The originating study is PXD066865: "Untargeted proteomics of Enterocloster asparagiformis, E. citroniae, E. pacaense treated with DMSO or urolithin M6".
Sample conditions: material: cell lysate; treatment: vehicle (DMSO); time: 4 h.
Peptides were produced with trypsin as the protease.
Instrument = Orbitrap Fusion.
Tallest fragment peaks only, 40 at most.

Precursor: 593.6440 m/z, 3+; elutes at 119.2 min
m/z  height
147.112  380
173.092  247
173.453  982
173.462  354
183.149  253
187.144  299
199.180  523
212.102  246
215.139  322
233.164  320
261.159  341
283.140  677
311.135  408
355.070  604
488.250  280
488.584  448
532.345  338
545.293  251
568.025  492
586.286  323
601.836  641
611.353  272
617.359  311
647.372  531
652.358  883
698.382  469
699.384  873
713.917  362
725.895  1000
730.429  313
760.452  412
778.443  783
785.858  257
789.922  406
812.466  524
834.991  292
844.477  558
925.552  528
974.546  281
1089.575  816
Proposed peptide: EAGAFTIDDVIDGISKK
Confidence: firm, 99%
Monoisotopic mass: 1777.9098 Da
Precursor mass error: +0.2 ppm
Intensity explained: 35%
Backbone bonds with an ion: 10 of 16
Taxon: [Clostridium] asparagiforme
Residues the ladder does not order: E1-A2, G3-A4, D9-V10, G13-K16
Annotated peaks:
* 725.895 = y13++
* 652.358 = y12++
* 1089.575 = y10+
* 601.836 = y11++
* 647.372 = y6+
* 760.452 = y7+
* 311.135 = b4-H2O+
* 789.922 = y15++
* 147.112 = y1+
* 532.345 = y5+
* 974.546 = y9+
* 545.293 = y10++
* 173.092 = a2+